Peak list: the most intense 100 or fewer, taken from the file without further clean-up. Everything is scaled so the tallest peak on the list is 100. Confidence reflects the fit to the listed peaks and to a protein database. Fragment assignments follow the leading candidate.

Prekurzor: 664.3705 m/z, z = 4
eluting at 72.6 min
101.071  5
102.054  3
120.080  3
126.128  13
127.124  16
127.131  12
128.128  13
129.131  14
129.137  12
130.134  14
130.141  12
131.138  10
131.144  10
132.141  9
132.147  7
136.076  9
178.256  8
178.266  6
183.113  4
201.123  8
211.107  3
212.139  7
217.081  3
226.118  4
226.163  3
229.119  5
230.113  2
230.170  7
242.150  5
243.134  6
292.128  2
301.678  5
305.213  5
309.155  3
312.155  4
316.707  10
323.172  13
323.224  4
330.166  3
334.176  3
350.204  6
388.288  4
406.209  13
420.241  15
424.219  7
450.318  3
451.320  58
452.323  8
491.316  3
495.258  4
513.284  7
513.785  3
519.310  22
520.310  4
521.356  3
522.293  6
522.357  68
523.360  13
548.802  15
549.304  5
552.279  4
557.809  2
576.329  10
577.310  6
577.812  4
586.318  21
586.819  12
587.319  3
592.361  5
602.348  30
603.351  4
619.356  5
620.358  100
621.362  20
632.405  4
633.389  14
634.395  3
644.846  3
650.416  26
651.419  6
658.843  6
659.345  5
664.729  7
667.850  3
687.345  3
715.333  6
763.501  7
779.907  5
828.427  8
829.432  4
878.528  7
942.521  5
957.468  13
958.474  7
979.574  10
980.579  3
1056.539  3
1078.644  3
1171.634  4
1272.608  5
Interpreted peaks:
y1 +K(+304.21): 451.320
y1²⁺: 226.163
y2 +A: 522.357
y3 +Q: 650.416
y4 +L: 763.501
y5 +D: 878.528
y6 +T: 979.574
y7 +V: 1078.644
b1 +(+304.21)-D: 420.241
b2 +V: 519.310
b3 +T: 620.358
b6 +PPQ: 942.521
b9 +TAG: 1171.634
y3-H2O: 632.405
y3-NH3: 633.389
b3-H2O: 602.348
a2: 491.316
a3: 592.361
int(VT-H2O): 183.113
int(VT): 201.123
int(EV-H2O): 211.107
int(TD): 217.081
int(PQ): 226.118
int(EV): 229.119
int(QT): 230.113
int(LQ): 242.150
int(IE): 243.134
int(AGY): 292.128
int(EVT-H2O): 312.155
int(PPQ): 323.172
int(EVT): 330.166
int(GYI): 334.176
int(TPPQ): 424.219
int(PPQTA): 495.258
int(PPQTAG): 552.279
imm. Q: 101.071
imm. E: 102.054
imm. Y: 136.076
intact tag: 305.213
tag reporter: 126.128
tag reporter: 127.124
tag reporter: 127.131
tag reporter: 128.128
tag reporter: 129.131
tag reporter: 129.137
tag reporter: 130.134
tag reporter: 130.141
tag reporter: 131.138
tag reporter: 131.144
tag reporter: 132.141
tag reporter: 132.147
y1 13C: 452.323
b2 13C: 520.310
y2 13C: 523.360
b3-H2O 13C: 603.351
b3 13C: 621.362
y3-NH3 13C: 634.395
y3 13C: 651.419
y6 13C: 980.579
Top hit: (+304.21)-DVTPPQTAGYIEVTDLQAK(+304.21)
Conf.: confident, 99%
Molecular formula: C106[13C]14H194N24[15N]4O38
Calculated monoisotopic mass: 2653.4460 Da
Explained intensity: 73%
Backbone bonds with an ion: 12 of 18
Observed mass: 2653.453 Da

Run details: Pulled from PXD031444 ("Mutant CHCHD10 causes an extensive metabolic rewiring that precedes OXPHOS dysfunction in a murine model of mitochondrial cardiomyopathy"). Species: Mus musculus. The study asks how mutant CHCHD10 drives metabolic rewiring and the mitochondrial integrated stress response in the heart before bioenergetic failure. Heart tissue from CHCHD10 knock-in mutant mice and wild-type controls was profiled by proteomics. The sample: material: heart. Proteins were cut into peptides with trypsin. Fragmentation was carried out by HCD, with Orbitrap Fusion Lumos as the instrument.